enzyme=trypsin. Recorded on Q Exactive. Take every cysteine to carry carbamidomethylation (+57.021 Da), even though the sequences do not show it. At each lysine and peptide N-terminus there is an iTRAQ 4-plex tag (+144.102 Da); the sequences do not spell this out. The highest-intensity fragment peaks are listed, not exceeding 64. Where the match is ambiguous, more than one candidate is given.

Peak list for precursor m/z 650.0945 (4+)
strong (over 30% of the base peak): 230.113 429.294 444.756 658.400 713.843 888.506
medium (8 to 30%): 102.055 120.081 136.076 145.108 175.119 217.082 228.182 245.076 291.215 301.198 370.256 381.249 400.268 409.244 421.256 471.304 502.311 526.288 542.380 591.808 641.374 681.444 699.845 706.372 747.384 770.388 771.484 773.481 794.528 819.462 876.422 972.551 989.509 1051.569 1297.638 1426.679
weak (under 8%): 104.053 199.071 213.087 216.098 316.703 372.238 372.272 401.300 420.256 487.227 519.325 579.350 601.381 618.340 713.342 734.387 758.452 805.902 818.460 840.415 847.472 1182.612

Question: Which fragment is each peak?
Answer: imm. E (102.055) | imm. M (104.053) | imm. Y (136.076) | tag ion (145.108) | int. SE-H2O (199.071) | y2-NH3 (213.087) | int. SE (217.082) | y2 (230.113) | int. DE (245.076) | int. KP (370.256) | int. VK (372.272) | int. GVK (429.294) | b6++ (444.756) | y3 (502.311) | b7++ (526.288) | int. IGVK (542.380) | b8++ (591.808) | y4 (601.381) | y5-NH3 (641.374) | y5 (658.400) | b10++ (713.843) | b11++ (770.388) | y6 (771.484) | b5 (773.481) | b12++ (805.902) | b13-H2O++ (840.415) | b6 (888.506) | b7 (1051.569) | b8 (1182.612) | b9 (1297.638) | b10 (1426.679)

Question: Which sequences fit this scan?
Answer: RVPYIDYMDEIASEIGVKPN [near certain]

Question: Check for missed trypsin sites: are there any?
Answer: 1 missed: after R1.